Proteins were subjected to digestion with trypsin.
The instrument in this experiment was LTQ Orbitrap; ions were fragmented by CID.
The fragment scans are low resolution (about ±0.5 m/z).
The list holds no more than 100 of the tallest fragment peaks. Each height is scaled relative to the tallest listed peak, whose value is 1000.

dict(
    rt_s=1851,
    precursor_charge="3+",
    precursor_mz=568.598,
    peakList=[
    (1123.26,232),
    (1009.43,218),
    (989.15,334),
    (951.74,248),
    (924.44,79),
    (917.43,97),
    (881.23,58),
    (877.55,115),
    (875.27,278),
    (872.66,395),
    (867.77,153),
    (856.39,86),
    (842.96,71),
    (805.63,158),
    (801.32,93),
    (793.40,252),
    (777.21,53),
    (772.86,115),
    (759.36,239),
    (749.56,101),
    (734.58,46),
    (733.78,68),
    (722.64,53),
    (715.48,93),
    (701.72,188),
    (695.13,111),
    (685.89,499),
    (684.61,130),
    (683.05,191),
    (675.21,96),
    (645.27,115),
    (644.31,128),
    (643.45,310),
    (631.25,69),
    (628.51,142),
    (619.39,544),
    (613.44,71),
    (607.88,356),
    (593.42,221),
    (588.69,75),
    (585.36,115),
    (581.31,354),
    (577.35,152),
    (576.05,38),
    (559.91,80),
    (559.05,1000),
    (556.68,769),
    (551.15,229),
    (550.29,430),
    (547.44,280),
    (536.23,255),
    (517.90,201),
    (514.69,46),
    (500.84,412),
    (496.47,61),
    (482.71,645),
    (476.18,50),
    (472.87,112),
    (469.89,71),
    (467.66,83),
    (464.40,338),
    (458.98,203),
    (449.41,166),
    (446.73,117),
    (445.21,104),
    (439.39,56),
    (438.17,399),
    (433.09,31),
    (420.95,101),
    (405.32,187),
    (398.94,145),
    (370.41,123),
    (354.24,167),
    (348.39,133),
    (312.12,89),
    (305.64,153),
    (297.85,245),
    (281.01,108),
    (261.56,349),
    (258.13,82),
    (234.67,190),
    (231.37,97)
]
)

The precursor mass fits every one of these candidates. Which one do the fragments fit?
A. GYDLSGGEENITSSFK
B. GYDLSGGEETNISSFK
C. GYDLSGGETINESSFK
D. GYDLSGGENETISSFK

B; GYDLSGGEETNISSFK.

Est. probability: 95%
Annotated peaks: 234.67 is y4^2+, 581.31 is y5, 348.39 is y6^2+, 398.94 is y7^2+, 556.68 is y10^2+, 628.51 is y12^2+, 536.23 is b5, 593.42 is b6, 1009.43 is b10, 1123.26 is b11, 496.47 is b10-H2O^2+